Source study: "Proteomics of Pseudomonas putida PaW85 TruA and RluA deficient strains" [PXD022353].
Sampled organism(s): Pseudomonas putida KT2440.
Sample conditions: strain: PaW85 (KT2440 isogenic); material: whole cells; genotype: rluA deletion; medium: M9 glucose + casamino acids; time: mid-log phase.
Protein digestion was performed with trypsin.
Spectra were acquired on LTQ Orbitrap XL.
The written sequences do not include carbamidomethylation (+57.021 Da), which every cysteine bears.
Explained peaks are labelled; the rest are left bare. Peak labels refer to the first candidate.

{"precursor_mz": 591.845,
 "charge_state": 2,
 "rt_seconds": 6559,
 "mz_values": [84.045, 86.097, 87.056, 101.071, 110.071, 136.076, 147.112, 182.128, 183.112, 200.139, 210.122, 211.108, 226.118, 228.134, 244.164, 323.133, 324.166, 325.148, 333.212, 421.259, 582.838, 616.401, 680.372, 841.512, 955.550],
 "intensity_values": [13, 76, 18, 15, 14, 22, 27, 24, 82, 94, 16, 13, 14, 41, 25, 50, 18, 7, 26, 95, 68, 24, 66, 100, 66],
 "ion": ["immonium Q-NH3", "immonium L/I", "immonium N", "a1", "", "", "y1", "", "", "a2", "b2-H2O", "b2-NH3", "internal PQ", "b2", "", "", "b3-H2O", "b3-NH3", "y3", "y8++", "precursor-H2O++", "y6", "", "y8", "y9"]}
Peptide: QVNPQALVSVK [very high]
Matched intensity: 72%; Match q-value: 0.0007; Protein match: Glutamate synthase [NADPH] large chain (gltB, Q88CV4); Taxon: Pseudomonas putida; Measured neutral mass: 1181.675 Da